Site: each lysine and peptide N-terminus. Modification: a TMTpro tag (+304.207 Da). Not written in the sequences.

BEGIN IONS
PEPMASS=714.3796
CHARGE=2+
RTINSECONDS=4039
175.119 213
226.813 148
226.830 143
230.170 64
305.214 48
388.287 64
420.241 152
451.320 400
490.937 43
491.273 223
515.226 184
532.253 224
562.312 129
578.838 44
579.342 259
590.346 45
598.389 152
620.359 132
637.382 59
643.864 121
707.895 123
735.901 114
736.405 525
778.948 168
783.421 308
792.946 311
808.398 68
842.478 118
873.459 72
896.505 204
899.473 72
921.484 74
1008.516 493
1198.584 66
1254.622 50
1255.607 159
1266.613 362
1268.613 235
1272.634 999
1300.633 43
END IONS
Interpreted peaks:
ion	m/z
y1 +R	175.119
y4 +PME	532.253
y6 +YI	808.398
y7 +I	921.484
y8 +S	1008.516
b1 +D	420.241
b3 +SI	620.359
b4 +Y	783.421
b5 +I	896.505
y4-NH3	515.226
cleaved tag	305.214
Shortlist:
  DSIYIPMER (0.99)
Modifications: only the fixed ones
Molecular formula: C57[13C]7H103N13[15N]2O19S
Precursor mass error: -0.3 ppm
Precursor neutral mass: 1426.745 Da

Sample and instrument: Enzymatic digestion was performed using trypsin. Acquisition was done on Orbitrap Fusion Lumos.